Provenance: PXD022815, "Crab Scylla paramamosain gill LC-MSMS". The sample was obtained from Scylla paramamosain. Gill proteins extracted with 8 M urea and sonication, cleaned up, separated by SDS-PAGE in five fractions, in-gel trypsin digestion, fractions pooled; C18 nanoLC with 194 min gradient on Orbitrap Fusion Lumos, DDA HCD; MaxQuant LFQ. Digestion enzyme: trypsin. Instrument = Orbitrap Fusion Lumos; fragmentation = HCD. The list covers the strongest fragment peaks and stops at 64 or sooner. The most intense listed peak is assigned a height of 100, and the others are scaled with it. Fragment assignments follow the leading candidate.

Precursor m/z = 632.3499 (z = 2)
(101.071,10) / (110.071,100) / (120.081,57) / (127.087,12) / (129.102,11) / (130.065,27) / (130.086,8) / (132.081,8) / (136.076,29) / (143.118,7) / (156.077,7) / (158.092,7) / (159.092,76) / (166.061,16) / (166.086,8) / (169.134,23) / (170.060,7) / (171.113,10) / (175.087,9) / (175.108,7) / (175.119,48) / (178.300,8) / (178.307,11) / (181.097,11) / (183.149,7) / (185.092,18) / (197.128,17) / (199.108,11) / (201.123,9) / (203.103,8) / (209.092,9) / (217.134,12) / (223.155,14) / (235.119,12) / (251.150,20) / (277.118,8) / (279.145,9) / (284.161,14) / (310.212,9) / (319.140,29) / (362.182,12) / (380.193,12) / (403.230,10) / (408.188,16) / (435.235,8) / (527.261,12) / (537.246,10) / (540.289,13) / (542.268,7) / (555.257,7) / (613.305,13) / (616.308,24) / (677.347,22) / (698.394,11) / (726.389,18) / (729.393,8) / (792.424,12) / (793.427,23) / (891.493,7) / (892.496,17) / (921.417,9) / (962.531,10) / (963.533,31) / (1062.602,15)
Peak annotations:
| m/z | ion |
|---|---|
| 175.119 | y1 |
| 792.424 | y6 |
| 891.493 | y7 |
| 962.531 | y8 |
| 203.103 | b2 |
| 158.092 | y1-17 |
| 185.092 | b2-18 |
| 284.161 | b3-18 |
| 175.108 | a2 |
| 120.081 | immonium F |
Peptide call: TTVAVFEVLER 99%
Chemical formula: C57H94N14O18
Calculated monoisotopic mass: 1262.6871 Da
Precursor mass error: -1.4 ppm
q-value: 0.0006
Species: Scylla paramamosain
Stretches of unproven order: F6-E10